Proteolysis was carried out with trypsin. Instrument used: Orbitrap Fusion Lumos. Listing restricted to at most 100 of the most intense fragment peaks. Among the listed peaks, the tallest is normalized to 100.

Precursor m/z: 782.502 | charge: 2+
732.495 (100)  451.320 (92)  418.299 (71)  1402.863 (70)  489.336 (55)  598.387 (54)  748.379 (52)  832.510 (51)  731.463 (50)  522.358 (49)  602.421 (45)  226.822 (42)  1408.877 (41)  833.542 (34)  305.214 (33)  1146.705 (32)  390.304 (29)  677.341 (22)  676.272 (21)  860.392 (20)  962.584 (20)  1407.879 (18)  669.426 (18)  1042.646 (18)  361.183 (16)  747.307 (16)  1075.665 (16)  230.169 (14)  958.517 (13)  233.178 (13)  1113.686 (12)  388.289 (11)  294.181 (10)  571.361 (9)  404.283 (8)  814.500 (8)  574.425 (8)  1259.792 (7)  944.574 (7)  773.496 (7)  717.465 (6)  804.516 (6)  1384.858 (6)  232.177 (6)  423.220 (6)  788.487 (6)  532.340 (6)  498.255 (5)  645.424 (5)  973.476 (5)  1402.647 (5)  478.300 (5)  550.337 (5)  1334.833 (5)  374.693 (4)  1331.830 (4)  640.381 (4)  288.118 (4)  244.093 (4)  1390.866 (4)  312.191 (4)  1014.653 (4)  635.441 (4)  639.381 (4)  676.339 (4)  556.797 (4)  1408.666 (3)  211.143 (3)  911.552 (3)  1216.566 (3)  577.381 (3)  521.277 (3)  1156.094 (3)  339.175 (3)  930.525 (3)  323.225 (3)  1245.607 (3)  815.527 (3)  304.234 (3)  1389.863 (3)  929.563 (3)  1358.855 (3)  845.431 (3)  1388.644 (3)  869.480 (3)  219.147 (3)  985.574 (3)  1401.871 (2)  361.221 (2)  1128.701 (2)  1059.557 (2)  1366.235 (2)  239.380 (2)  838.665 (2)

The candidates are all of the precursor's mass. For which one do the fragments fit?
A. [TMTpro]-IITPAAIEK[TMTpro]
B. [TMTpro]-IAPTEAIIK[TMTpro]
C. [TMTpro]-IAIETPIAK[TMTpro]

[TMTpro]-IAIETPIAK[TMTpro], candidate C.

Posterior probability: 99%
Peak labels: 451.320 [y1], 522.358 [y2], 635.441 [y3], 732.495 [y4], 833.542 [y5], 962.584 [y6], 1075.665 [y7], 1146.705 [y8], 418.299 [b1], 489.336 [b2], 602.421 [b3], 731.463 [b4], 832.510 [b5], 929.563 [b6], 1042.646 [b7], 1113.686 [b8], 815.527 [y5-18], 944.574 [y6-18], 1128.701 [y8-18], 814.500 [b5-18], 911.552 [b6-18], 390.304 [a1], 574.425 [a3], 804.516 [a5], 1014.653 [a7], 773.496 [prec-18^2+], 211.143 [int PI], 294.181 [int TPI-18], 312.191 [int TPI], 305.214 [cleaved tag]